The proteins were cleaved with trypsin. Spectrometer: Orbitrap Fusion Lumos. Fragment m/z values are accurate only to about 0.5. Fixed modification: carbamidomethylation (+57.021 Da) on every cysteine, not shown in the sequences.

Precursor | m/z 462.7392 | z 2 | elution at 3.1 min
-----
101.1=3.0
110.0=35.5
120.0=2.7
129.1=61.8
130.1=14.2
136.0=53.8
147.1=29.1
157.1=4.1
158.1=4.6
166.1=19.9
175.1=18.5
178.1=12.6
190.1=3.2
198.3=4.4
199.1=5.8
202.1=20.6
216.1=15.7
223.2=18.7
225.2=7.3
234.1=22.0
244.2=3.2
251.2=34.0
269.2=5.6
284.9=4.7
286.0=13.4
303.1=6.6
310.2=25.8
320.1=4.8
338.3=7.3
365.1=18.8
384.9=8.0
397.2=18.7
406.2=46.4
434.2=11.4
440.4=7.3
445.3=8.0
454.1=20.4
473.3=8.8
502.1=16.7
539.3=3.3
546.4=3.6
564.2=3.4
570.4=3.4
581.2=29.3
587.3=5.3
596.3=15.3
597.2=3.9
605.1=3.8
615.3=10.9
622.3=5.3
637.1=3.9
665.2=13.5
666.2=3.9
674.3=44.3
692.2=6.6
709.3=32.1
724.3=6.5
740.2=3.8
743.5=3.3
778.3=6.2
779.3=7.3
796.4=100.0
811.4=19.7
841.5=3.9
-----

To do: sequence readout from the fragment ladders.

Precursor m/z 462.7392 at 2+ works out to 923.464 Da neutral mass.

Take water plus a proton (19.018) as the start and read the y series from the C-terminus:
y1 175.1: +156.1 = R
y2 303.1: +128.0 = K/Q
y3 434.2: +131.1 = M
y4 581.2: +147.0 = F
y5 709.3: +128.1 = K/Q
y6 796.4: +87.1 = S
From the final y ion to the whole peptide (MH+): 128.1 = K/Q

Beginning at a proton (1.007), read the b ions from the N-terminus:
b2 216.1: +215.1 = a gap that may be K/Q + S, or N + T (this step gives no order)
b? 622.3: +406.2 = a gap, left open
What is left from the last b ion to MH+ less water: 284.2 = a gap that may be F + H, or H + M(+15.99), or K/Q + R (this step gives no order)

The peptide matched here is KSQFMQR; its mass is calculated as 923.465 Da. The masses do not tell K from Q, so that choice is not read from the ladders.

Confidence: near certain, 99%
Ions assigned: 175.1 is y1 | 303.1 is y2 | 434.2 is y3 | 581.2 is y4 | 709.3 is y5 | 796.4 is y6 | 216.1 is b2 | 622.3 is b5 | 157.1 is y1-H2O | 158.1 is y1-NH3 | 564.2 is y4-NH3 | 692.2 is y5-NH3 | 778.3 is y6-H2O | 779.3 is y6-NH3 | 199.1 is b2-NH3 | 473.3 is b4-H2O | 101.1 is a1 | 120.0 is imm. F